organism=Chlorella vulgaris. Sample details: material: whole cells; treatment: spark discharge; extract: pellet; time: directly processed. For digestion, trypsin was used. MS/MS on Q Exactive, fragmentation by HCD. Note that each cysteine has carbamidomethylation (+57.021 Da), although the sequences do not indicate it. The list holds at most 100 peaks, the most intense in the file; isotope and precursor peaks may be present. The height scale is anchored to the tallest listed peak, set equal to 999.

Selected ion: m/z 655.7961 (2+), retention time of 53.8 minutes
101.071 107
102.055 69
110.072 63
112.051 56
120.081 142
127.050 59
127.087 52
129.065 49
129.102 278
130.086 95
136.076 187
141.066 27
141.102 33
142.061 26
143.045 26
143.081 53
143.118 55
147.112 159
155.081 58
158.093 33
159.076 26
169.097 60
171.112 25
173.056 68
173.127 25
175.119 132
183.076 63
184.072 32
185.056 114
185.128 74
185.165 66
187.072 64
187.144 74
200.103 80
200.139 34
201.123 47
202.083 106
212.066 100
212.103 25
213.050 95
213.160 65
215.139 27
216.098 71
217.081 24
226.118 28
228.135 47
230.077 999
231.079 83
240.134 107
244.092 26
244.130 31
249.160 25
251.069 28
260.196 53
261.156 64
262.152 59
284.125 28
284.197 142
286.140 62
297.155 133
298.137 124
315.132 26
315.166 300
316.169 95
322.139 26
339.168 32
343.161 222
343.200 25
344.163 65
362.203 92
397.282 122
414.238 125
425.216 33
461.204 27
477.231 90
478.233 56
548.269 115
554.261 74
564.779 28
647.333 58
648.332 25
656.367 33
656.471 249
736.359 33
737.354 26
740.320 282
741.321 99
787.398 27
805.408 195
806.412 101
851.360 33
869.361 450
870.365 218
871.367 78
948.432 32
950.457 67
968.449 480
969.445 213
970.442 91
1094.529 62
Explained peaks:
- 102.055: immonium E
- 136.076: immonium Y
- 158.093: y1-NH3
- 173.056: b2
- 175.119: y1
- 202.083: a3
- 212.066: b3-H2O
- 213.050: b3-NH3
- 230.077: b3
- 231.079: b3 iso1
- 286.140: internal N[Deamidated]GL
- 315.166: a4
- 316.169: a4 iso1
- 343.161: b4
- 344.163: b4 iso1
- 425.216: y3
- 554.261: y4
- 740.320: y6
- 741.321: y6 iso1
- 851.360: y7-H2O
- 869.361: y7
- 870.365: y7 iso1
- 871.367: y7 iso2
- 968.449: y8
- 969.445: y8 iso1
- 970.442: y8 iso2
Best hit: GN[Deamidated]GLVEGEESYR (98%)
PTMs: deamidation on N2
Molecular formula: C54H83N15O23
Matched intensity: 49%
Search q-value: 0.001